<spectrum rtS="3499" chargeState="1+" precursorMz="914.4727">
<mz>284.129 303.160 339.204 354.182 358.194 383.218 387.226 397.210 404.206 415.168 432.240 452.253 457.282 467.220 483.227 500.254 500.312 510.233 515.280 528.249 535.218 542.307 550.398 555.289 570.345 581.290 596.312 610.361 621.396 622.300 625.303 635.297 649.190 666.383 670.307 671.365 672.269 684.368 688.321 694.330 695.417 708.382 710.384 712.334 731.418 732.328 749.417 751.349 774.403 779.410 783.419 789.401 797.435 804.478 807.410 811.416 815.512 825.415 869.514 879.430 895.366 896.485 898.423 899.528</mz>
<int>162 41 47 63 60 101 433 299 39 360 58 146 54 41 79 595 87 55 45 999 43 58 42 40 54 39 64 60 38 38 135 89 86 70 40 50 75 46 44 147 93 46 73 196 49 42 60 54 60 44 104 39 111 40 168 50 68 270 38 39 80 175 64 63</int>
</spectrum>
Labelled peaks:
- y4, 387.226
- y5, 500.312
- y8, 783.419
- b4, 415.168
- b5, 528.249
- b6, 625.303
- b7, 712.334
- b8, 825.415
- b5-H2O, 510.233
- b7-H2O, 694.330
- b8-H2O, 807.410
- a5, 500.254
- a8, 797.435
- int(PAD), 284.129
- int(PADL), 397.210
- int(PADLPS), 581.290
Top candidate: MPADLPSLA - 99%
PTMs: none; Formula: C40H67N9O13S; Precursor error: +8.2 ppm; Matched intensity: 59%; Bond coverage: 6 of 8; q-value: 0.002; Source protein: Albumin (ALB, P02768); Residues: 322-330; Organism: Homo sapiens; Neutral mass: 913.465 Da

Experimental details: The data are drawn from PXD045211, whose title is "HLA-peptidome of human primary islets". The biological material was derived from Homo sapiens. The sample: material: pancreatic islets; clinical group: non-diabetic donor; treatment: none (untreated); extract: HLA class I-bound peptides (W6/32 immunoprecipitation). The peptides were not produced by a protease digestion step. The spectra were recorded on timsTOF SCP.